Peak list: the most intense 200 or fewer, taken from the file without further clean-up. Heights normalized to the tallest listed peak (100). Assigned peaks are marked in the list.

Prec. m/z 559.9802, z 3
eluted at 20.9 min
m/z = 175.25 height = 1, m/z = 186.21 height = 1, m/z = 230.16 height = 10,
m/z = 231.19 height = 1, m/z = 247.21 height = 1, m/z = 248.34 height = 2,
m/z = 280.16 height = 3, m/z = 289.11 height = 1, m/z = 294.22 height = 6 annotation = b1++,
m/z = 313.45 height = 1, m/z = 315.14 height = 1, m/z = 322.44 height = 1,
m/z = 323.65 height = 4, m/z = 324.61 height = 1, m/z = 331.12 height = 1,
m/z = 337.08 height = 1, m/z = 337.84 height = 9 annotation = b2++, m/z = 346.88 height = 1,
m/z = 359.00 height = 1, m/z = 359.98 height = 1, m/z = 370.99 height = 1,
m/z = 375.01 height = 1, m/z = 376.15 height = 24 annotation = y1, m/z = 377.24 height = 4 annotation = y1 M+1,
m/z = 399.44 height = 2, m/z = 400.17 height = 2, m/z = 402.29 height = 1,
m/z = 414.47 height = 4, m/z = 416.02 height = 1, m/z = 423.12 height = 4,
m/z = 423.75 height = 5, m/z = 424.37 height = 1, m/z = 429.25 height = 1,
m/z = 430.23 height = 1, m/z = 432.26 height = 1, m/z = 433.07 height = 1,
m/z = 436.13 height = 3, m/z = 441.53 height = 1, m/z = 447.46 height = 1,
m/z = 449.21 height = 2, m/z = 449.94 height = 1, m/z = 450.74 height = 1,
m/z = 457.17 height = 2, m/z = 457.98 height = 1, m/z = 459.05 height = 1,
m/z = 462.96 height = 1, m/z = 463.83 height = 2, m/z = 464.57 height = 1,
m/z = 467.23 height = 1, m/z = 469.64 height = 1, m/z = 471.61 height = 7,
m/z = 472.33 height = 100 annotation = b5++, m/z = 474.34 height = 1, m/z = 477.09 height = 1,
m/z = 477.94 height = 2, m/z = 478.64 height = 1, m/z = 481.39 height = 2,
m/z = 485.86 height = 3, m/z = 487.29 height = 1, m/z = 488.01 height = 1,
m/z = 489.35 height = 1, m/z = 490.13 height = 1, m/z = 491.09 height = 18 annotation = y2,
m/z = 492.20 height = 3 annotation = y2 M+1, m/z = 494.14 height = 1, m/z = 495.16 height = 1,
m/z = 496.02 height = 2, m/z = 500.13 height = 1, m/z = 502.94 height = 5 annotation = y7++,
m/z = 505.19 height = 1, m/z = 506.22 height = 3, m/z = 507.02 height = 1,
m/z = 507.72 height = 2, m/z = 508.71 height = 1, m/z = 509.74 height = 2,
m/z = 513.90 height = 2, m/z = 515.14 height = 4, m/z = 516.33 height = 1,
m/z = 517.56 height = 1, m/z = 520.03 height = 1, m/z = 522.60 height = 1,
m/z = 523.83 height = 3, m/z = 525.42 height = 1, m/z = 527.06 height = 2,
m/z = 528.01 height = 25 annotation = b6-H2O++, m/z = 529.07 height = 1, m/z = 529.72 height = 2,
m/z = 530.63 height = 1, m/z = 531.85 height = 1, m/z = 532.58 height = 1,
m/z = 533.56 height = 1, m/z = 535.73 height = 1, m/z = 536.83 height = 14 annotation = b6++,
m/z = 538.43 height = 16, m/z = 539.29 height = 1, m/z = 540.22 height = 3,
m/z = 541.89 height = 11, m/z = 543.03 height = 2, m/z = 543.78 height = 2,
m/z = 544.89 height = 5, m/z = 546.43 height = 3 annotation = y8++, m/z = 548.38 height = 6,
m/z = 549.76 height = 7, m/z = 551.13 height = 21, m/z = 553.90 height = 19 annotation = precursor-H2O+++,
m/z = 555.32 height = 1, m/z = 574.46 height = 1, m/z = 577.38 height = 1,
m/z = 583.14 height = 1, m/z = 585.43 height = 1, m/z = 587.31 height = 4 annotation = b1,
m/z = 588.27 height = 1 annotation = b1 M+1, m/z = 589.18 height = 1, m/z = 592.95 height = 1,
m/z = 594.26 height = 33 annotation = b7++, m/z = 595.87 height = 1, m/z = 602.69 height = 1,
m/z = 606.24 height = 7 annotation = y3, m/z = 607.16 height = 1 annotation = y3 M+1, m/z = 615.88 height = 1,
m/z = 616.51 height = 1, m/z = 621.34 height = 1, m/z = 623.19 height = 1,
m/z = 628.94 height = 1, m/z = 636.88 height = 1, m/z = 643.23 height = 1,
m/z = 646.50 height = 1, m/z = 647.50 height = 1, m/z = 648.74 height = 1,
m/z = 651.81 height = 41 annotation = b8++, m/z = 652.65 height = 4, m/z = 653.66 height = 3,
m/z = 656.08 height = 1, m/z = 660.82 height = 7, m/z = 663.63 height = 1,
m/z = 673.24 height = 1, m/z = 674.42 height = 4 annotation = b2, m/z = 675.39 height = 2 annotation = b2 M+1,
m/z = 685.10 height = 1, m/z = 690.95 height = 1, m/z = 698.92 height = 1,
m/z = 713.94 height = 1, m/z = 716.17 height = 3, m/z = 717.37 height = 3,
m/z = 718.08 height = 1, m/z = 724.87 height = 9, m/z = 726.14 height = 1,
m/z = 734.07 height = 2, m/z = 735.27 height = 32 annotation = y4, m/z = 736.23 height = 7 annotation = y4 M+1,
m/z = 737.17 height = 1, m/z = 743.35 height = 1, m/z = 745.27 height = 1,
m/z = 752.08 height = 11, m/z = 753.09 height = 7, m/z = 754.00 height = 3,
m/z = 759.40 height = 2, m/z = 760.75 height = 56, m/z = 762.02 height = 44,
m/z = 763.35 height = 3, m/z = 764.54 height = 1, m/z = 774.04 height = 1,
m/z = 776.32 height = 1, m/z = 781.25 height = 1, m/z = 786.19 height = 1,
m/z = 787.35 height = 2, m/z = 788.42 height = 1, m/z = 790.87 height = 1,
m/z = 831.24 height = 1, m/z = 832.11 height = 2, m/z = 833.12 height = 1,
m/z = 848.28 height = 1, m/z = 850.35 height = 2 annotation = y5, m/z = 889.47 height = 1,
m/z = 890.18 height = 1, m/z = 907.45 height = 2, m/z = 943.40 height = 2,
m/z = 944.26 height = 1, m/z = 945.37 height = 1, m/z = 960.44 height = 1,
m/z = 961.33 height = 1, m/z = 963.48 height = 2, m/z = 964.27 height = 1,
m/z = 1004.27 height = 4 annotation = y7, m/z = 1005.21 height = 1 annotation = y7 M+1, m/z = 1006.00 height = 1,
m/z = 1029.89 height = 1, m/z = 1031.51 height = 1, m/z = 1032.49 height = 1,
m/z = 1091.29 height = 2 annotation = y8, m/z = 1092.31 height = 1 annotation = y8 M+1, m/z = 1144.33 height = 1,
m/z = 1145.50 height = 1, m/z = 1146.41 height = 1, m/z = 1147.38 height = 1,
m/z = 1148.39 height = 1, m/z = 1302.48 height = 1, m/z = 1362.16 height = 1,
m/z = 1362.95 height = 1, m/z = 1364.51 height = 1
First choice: [TMT6plex]-K[TMT6plex]SPGDEDDK[TMT6plex], 99%
Modifications: a TMT 6/10/11-plex tag on the N-terminus, a TMT 6/10/11-plex tag on K1 and a TMT 6/10/11-plex tag on K9
Precursor error: -0.1 ppm
Bond coverage: 7 of 8
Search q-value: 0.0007
Neutral mass: 1676.919 Da
Order not shown by the fragments: P3-G4

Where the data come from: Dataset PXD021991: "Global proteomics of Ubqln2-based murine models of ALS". Organisms in this study: Homo sapiens and Mus musculus. The sample: material: hippocampus; tmt channels: Ubqln2 knockout and wild type littermates mixed; method: TMT10-plex SPS-MS3, Orbitrap Fusion; fraction: 12. The proteins underwent trypsin digestion. Fragmentation mode: CID. Expect fragment mass errors of up to 0.5 m/z.